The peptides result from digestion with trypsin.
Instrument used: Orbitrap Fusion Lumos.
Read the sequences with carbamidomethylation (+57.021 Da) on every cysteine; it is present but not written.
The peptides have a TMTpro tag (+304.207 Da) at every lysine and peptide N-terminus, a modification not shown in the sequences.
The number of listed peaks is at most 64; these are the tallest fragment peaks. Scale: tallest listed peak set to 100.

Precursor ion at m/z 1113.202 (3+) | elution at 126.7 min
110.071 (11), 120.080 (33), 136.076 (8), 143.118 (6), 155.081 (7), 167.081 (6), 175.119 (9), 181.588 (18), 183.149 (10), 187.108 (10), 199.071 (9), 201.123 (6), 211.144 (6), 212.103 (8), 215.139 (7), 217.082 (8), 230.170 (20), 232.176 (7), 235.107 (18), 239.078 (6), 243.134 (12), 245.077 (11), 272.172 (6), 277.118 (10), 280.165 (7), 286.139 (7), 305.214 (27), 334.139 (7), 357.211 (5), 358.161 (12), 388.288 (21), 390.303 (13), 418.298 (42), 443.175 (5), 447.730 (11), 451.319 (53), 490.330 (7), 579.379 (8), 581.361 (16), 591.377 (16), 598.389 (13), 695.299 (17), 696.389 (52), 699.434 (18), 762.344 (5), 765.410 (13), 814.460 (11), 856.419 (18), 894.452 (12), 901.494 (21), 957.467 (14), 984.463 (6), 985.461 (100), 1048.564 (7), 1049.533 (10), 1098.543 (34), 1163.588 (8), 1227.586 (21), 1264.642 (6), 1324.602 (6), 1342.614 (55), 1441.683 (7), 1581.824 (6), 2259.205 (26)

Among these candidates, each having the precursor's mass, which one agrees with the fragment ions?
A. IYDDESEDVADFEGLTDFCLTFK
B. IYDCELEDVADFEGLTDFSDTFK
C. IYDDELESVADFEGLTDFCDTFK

The answer is IYDCELEDVADFEGLTDFSDTFK, option B.

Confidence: very strong, 99%
Explained peaks: 985.46: b(5); 1342.61: b(8); 451.32: y(1); 696.39: b(3); 418.30: b(1); 1098.54: b(6); 120.08: imm F; 305.21: intact tag; 1227.59: b(7); 901.49: y(5); 699.43: y(3); 235.11: internal FS; 856.42: b(4); 581.36: b(2); 957.47: a(5); 390.30: a(1); 598.39: y(2); 243.13: internal EL; 358.16: internal LED; 814.46: y(4); 245.08: internal ED; 277.12: internal FE; 199.07: internal TD-H2O; 136.08: imm Y; 217.08: internal TD; 1163.59: y(7); 1048.56: y(6); 334.14: internal ADF; 215.14: internal LT; 1441.68: b(9); 286.14: internal DVA; 1264.64: y(8); 1324.60: b(8)-H2O